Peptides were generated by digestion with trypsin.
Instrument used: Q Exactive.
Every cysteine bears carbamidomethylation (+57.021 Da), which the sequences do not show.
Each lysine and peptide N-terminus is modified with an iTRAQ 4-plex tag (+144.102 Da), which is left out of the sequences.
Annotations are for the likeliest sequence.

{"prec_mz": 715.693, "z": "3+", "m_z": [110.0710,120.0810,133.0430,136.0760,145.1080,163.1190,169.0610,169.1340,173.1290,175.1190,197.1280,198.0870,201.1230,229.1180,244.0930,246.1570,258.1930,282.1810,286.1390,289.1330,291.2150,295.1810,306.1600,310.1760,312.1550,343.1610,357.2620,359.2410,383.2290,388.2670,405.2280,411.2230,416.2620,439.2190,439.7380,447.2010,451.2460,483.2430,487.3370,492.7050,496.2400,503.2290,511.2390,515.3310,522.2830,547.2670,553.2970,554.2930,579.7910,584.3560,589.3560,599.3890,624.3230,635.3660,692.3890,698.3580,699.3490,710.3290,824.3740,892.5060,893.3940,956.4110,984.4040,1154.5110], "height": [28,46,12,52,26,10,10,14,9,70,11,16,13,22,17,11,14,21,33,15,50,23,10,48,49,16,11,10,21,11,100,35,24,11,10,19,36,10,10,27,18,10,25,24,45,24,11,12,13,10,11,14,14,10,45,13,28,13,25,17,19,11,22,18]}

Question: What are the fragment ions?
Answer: {"133.0430": "immonium C(cam)", "136.0760": "immonium Y", "145.1080": "intact tag", "258.1930": "b1", "291.2150": "y1", "359.2410": "a2", "451.2460": "y2", "522.2830": "y3", "547.2670": "b3", "635.3660": "y4", "692.3890": "y5", "710.3290": "b4", "824.3740": "b5", "892.5060": "y7", "956.4110": "a6", "984.4040": "b6", "1154.5110": "b8"}

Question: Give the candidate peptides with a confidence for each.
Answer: LECYNCLGVSLGIACK, almost certain, 99%

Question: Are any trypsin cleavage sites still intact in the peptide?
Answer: None.

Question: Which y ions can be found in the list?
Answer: y1, y2, y3, y4, y5 and y7.

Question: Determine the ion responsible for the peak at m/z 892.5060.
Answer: What appears at m/z 892.5060 is y7, namely the last 7 residues (SLGIACK), charge 1+.